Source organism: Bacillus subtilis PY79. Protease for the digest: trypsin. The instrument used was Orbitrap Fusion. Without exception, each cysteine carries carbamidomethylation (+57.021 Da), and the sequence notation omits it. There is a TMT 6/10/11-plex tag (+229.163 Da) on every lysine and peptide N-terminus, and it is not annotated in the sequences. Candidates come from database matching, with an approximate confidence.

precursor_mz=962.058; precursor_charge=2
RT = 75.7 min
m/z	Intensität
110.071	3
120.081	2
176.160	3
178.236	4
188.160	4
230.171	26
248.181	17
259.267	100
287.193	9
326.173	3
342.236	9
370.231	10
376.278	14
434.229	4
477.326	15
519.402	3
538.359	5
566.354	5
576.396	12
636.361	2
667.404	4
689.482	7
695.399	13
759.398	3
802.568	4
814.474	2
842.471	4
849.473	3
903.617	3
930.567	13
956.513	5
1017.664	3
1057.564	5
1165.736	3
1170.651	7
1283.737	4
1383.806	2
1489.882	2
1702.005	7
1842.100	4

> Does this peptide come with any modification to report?
Yes, it bears oxidation on M2.

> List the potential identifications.
1. GM[Oxidation]PVEFNTLIVTK (99%)

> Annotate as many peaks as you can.
230.171 = whole tag, 477.326 = y2, 376.278 = y1, 695.399 = b5-CH4SO, 576.396 = y3, 370.231 = b2-CH4SO, 287.193 = b1, 1170.651 = b9-CH4SO, 689.482 = y4, 956.513 = b7-CH4SO, 566.354 = b4-CH4SO, 1057.564 = b8-CH4SO, 434.229 = b2, 842.471 = b6-CH4SO, 802.568 = y5, 1283.737 = b10-CH4SO, 903.617 = y6, 759.398 = b5, 1017.664 = y7, 326.173 = internal PVE, 120.081 = imm. F, 1489.882 = y11

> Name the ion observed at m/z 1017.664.
Ion: y7. m/z: 1017.664. Corresponds to the last 7 residues (NTLIVTK), charge 1+.

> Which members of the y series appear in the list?
y1, y2, y3, y4, y5, y6, y7 and y11.